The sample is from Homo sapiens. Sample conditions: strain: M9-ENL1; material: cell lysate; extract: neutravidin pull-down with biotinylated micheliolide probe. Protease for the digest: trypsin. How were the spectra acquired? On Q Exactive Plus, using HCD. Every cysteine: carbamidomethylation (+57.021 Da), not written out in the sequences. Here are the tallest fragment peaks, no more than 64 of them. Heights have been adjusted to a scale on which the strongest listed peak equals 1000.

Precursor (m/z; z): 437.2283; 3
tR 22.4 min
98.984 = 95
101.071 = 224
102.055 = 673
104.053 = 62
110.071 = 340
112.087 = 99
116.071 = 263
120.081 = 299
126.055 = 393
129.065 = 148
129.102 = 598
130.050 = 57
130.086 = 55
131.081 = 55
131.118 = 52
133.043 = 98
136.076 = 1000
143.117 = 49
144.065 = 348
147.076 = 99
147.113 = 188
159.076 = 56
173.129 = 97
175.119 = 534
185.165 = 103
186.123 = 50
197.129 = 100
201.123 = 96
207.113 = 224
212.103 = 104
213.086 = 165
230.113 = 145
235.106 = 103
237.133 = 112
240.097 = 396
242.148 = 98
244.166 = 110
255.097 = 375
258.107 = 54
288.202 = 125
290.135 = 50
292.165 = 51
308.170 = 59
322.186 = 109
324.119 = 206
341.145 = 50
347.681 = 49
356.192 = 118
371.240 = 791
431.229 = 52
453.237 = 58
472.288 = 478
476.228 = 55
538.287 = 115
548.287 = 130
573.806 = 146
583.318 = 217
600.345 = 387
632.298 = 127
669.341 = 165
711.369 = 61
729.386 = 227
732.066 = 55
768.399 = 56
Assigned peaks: 175.119: y1 +R | 431.229: y4 +NAA | 669.341: y6 +HT | 768.399: y7 +V | 453.237: y8++ +H | 538.287: y10++ +AV | 573.806: y11++ +A | 235.106: b2 +YA | 207.113: a2 | 242.148: internal AAV | 308.170: internal AVH | 110.071: imm. H | 112.087: imm. R-NH3 | 136.076: imm. Y
Ranking:
- YAAVHVHTNAAR (prob. 99%)
Molecular formula: C57H88N20O16
Monoisotopic mass: 1308.6687 Da
Mass error: -4.3 ppm
Protein's organism: Homo sapiens
Neutral mass: 1308.663 Da